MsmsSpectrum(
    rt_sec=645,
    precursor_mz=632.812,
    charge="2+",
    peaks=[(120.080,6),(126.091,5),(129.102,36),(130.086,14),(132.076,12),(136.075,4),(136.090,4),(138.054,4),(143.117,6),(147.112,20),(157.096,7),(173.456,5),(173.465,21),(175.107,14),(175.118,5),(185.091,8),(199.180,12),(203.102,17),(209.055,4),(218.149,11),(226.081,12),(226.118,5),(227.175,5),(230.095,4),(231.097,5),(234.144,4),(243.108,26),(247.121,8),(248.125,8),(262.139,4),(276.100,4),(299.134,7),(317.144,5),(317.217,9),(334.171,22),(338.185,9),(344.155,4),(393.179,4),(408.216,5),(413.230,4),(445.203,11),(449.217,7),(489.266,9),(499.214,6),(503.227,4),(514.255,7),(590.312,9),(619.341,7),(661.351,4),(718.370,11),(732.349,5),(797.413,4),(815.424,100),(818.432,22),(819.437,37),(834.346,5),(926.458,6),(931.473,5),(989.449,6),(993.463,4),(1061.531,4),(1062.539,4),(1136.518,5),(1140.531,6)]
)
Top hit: KFNEAVENDAK (fairly high, 90%)
Modifications: none
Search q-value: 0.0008
Neutral mass: 1263.609 Da
Order not shown by the fragments: N3-D9
Peak assignments: immonium F = 120.080, y1-H2O = 129.102, y1-NH3 = 130.086, y1 = 147.112, y2 = 218.149, y9 = 989.449, y10 = 1136.518

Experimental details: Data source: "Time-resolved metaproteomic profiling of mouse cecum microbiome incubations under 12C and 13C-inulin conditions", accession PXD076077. Mouse cecal microbial communities were incubated anaerobically in diluted medium with inulin, either unlabeled or uniformly 13C-labeled, to trace substrate assimilation into proteins by proteomic stable isotope probing. Samples were taken over a 24-hour time course (0–24 h) with biological replicates and analysed by label-free metaproteomics. enzyme=trypsin. Recorded with HCD fragmentation (instrument: Orbitrap Fusion).